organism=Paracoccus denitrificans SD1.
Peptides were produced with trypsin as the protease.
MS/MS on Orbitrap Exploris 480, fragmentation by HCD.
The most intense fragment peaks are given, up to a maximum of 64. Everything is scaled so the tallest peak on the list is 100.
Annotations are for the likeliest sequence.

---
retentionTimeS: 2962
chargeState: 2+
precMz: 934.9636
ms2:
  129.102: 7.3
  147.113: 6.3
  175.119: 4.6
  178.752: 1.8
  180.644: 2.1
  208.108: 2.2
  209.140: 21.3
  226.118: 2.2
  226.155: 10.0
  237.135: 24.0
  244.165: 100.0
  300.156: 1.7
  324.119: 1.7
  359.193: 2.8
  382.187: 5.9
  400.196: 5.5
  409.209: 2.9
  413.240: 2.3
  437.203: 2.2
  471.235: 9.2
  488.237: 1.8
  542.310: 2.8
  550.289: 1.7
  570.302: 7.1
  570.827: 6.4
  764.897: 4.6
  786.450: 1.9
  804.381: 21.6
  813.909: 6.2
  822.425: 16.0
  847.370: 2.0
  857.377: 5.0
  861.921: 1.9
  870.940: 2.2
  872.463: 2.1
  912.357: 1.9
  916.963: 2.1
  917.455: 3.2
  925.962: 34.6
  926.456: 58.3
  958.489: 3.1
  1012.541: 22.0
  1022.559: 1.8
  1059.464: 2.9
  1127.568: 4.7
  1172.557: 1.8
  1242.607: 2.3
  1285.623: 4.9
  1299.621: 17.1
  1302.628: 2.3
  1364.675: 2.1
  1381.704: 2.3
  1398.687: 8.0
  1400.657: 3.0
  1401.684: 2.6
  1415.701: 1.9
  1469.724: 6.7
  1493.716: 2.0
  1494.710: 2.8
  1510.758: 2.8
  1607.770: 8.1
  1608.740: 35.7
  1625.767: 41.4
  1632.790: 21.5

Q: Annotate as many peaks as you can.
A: 926.456 is parent-NH3²⁺ | 925.962 is parent-H2O²⁺ | 237.135 is b2 | 1012.541 is y10 | 1632.790 is y16 | 209.140 is a2 | 1299.621 is y13 | 471.235 is b4 | 1398.687 is y14 | 570.302 is b5 | 1469.724 is y15 | 382.187 is b3-H2O | 400.196 is b3 | 857.377 is b8 | 1127.568 is y11 | 175.119 is y1 | 542.310 is a5 | 1242.607 is y12 | 786.450 is y8

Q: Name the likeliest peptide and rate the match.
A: HVYAVGDDPEAAELAGVR
Match confidence: very strong, 98%
Probable second peptide in the scan: QPDILALRDETEEDPK, charge 2, m/z 934.97; its peaks: 147.113 is y1 | 226.118 is b2 | 244.165 is y2 | 359.193 is y3 | 488.237 is y4 | 847.370 is y7 | 1022.559 is b9 | 1381.704 is b12 | 1415.701 is y12 | 1625.767 is b14